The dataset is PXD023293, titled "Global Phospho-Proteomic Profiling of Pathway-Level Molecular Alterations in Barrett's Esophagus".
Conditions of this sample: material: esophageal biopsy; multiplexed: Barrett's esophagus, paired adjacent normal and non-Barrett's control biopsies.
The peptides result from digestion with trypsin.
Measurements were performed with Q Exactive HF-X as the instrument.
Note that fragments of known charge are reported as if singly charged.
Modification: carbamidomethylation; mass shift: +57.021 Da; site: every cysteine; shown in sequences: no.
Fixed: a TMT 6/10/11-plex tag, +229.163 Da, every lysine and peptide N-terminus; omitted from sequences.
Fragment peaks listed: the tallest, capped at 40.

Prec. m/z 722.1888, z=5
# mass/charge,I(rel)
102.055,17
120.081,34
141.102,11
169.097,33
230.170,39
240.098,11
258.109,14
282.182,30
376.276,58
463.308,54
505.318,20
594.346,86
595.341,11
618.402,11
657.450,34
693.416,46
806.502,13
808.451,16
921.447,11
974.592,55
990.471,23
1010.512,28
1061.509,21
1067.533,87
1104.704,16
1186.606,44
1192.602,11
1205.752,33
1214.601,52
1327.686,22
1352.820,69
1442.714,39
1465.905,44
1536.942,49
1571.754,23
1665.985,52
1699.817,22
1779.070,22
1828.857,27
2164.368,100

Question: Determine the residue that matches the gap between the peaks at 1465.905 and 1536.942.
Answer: The separation is 71.037, consistent with alanine (A) at residue mass 71.037.

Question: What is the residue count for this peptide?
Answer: The peptide has 25 residues.

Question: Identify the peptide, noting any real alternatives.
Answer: LHDVNSDGFLDEQELEALFTKELEK (99%)

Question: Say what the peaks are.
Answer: 1067.533 is b8; 1352.820 is y7; 376.276 is y1; 1665.985 is y10; 1214.601 is b9; 1536.942 is y9; 1186.606 is a9; 1465.905 is y8; 230.170 is intact tag; 1442.714 is b11; 120.081 is immonium F; 1205.752 is y6; 1010.512 is b7; 1828.857 is b14; 1571.754 is b12; 1779.070 is y11; 1699.817 is b13; 1327.686 is b10; 505.318 is y2; 102.055 is immonium E; 1104.704 is y5; 808.451 is b5; 258.109 is internal-EQ; 595.341 is b3; 618.402 is y3; 240.098 is internal-EQ-H2O

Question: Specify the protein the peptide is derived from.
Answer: Nucleobindin-2 (NUCB2, P80303), residues 252 to 276.

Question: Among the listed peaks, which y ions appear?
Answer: y1, y2, y3, y5, y6, y7, y8, y9, y10 and y11.